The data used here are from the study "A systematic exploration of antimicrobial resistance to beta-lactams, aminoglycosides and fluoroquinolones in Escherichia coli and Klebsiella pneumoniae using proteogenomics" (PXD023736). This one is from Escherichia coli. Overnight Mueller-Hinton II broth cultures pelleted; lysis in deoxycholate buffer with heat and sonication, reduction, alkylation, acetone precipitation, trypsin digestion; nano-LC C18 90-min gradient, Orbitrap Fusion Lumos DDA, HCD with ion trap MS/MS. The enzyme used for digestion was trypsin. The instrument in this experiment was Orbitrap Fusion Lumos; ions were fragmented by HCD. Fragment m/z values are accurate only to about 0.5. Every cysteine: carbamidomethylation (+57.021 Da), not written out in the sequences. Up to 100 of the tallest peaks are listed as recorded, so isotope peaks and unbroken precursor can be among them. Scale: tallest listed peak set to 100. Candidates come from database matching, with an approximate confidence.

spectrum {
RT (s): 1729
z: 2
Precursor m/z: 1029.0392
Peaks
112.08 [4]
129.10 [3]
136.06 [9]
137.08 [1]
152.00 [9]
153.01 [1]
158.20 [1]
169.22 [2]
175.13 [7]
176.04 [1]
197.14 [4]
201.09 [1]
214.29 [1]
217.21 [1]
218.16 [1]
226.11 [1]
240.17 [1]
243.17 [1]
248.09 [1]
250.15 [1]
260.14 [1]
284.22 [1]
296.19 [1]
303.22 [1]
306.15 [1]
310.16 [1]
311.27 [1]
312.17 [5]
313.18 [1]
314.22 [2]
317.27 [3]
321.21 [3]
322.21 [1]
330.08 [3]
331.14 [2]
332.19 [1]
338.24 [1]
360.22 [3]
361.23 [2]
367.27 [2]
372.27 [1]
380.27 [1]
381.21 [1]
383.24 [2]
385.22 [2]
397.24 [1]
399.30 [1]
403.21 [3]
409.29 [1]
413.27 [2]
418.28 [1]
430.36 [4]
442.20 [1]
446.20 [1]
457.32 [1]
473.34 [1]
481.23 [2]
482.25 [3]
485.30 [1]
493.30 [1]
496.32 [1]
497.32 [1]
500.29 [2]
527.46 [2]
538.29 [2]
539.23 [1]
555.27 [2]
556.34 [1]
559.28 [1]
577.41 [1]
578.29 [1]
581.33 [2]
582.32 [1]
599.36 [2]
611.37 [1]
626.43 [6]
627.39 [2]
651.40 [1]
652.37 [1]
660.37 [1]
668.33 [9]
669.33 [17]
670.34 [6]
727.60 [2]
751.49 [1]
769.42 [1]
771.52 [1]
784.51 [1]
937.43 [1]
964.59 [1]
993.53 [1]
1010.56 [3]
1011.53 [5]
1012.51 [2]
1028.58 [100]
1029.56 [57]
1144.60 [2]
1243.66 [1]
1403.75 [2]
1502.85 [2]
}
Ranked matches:
1. KIAEIVCVQNEYNIAHR (0.99)
PTMs: only the fixed ones
Calculated mass: 2056.0524 Da
Precursor mass error: +5.6 ppm
Backbone bonds with an ion: 9 of 16
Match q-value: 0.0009
Source protein: Pyridoxine 4-dehydrogenase (pdxI, P25906)
Taxon: Escherichia coli
Observed mass: 2056.064 Da
Explained peaks: imm(Y) = 136.06, y1-NH3 = 158.20, y1 = 175.13, a2 = 214.29, b3-NH3 = 296.19, y2 = 312.17, y3 = 383.24, b4 = 442.20, y4 = 496.32, a5 = 527.46, b5-NH3 = 538.29, b5 = 555.27, a6 = 626.43, y9 = 1144.60, y10 = 1243.66, y11 = 1403.75, y12 = 1502.85